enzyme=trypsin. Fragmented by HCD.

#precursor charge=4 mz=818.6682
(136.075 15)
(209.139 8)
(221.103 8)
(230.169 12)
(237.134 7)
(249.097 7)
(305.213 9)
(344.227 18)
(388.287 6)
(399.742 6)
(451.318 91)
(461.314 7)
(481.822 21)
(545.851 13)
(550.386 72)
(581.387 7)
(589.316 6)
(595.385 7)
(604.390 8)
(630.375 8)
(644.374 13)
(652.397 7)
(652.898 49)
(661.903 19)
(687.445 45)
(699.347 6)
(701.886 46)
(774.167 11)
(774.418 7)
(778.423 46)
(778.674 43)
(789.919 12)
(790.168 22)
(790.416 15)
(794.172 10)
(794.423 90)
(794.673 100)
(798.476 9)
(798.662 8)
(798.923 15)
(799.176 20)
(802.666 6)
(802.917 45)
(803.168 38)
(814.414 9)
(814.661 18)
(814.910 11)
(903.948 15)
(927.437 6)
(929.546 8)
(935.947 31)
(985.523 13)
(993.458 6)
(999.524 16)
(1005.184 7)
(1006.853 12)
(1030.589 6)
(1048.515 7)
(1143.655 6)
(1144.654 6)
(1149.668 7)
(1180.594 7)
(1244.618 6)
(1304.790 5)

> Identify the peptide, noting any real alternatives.
1. [+304.2071]-RK[+304.2071]S[+79.9663]QVNGEAGSYEM[+15.9949]TNQHVK[+304.2071] (prob. 90%)

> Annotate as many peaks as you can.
{"136.075": "Y immonium", "209.139": "int(HV-CO)", "237.134": "int(HV)", "305.213": "tag ion", "344.227": "y(3)++", "399.742": "y(4)-NH3++", "451.318": "y(1)", "461.314": "b(1)", "481.822": "b(3)-H3PO4++", "545.851": "b(4)-H3PO4++", "550.386": "y(2)", "589.316": "y(7)++", "595.385": "b(5)-H3PO4++", "644.374": "b(5)++", "687.445": "y(3)", "794.172": "precursor-H3PO4++++", "794.423": "b(8)++", "798.476": "y(4)-NH3", "802.666": "precursor-CH4SO++++", "814.414": "precursor-NH3++++", "814.661": "precursor-NH3++++ iso1", "814.910": "precursor-NH3++++ iso2", "903.948": "y(14)-CH4SO++", "927.437": "y(14)-NH3++", "929.546": "y(5)", "935.947": "y(14)++", "1030.589": "y(6)"}

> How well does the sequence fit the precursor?
By calculation the m/z is 818.6732, which means an error of -6.1 ppm.

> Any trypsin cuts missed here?
2 missed, following R1 and K2.

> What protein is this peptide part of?
CTD small phosphatase-like protein 2 (CTDSPL2, Q05D32), residues 102 to 121.